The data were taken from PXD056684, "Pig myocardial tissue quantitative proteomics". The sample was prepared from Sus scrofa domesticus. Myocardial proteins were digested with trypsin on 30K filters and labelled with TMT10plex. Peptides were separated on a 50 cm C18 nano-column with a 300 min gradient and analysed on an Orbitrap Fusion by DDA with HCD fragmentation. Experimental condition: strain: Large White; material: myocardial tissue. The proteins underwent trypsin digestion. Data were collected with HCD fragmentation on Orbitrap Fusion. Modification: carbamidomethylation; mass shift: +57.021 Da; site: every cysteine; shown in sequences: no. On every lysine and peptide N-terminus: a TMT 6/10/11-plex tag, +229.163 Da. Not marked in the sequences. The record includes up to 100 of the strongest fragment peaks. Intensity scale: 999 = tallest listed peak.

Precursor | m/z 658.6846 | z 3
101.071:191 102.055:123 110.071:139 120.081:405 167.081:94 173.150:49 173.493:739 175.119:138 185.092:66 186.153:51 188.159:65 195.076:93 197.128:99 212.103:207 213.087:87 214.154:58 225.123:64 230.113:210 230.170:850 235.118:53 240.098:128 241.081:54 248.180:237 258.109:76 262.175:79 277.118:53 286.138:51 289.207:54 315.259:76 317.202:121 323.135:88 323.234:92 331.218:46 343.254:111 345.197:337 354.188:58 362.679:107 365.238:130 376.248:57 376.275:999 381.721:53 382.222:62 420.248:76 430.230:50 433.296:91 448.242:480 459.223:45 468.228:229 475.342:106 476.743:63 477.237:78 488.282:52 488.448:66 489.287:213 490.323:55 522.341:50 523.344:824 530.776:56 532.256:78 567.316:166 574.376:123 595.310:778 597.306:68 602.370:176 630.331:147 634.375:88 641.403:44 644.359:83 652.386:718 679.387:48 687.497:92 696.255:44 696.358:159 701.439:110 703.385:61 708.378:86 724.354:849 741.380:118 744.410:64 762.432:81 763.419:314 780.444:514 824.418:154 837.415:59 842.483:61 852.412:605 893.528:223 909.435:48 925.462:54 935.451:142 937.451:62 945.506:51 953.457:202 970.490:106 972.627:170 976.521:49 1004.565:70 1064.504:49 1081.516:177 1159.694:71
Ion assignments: 376.275 [y1], 523.344 [y2], 262.175 [y2^2], 652.386 [y3], 780.444 [y4], 893.528 [y5], 317.202 [b1], 448.242 [b2], 595.310 [b3], 724.354 [b4], 852.412 [b5], 953.457 [b6], 1081.516 [b7], 634.375 [y3-H2O], 762.432 [y4-H2O], 763.419 [y4-NH3], 381.721 [y4-H2O^2], 1004.565 [y6-NH3], 430.230 [b2-H2O], 935.451 [b6-H2O], 289.207 [a1], 420.248 [a2], 567.316 [a3], 696.358 [a4], 824.418 [a5], 925.462 [a6], 212.103 [QT-H2O internal], 230.113 [QT internal], 240.098 [EQ-H2O internal], 258.109 [EQ internal], 277.118 [FE internal], 101.071 [imm(Q)], 102.055 [imm(E)], 120.081 [imm(F)], 230.170 [whole tag]
Candidates, best first:
  SMFEQTQIQEFK (prob. 99%)
Monoisotopic mass: 1973.0334 Da | Error: -0.7 ppm | Explained intensity: 61% | Cleavages seen: 11 of 11 | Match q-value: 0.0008 | Organism: Sus scrofa | Measured neutral mass: 1973.032 Da | Specificity: one end was not made by the enzyme | Order not fixed by the main ion series: none